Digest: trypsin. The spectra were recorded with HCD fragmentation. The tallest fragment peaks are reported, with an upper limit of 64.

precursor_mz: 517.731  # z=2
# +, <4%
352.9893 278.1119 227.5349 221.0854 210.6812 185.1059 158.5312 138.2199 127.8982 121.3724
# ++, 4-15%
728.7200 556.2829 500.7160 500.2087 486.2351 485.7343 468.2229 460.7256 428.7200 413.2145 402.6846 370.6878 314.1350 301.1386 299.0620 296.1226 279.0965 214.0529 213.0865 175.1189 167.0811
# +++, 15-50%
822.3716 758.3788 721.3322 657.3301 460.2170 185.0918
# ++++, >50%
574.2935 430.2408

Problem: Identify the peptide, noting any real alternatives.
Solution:
#1 DPTM[Oxidation]GSPGTR [99%]

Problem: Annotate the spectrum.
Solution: 175.1189 [y1+], 185.0918 [a2+], 213.0865 [b2+], 296.1226 [b3-H2O+], 314.1350 [b3+], 402.6846 [y8-H2O++], 413.2145 [y4-NH3+], 430.2408 [y4+], 460.2170 [y9++], 485.7343 [p-CH4SO++], 486.2351 [p-CH4SO++ 13C], 556.2829 [y6-H2O+], 574.2935 [y6+], 657.3301 [y7-CH4SO+], 721.3322 [y7+], 758.3788 [y8-CH4SO+], 822.3716 [y8+]

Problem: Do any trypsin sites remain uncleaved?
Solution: None were missed.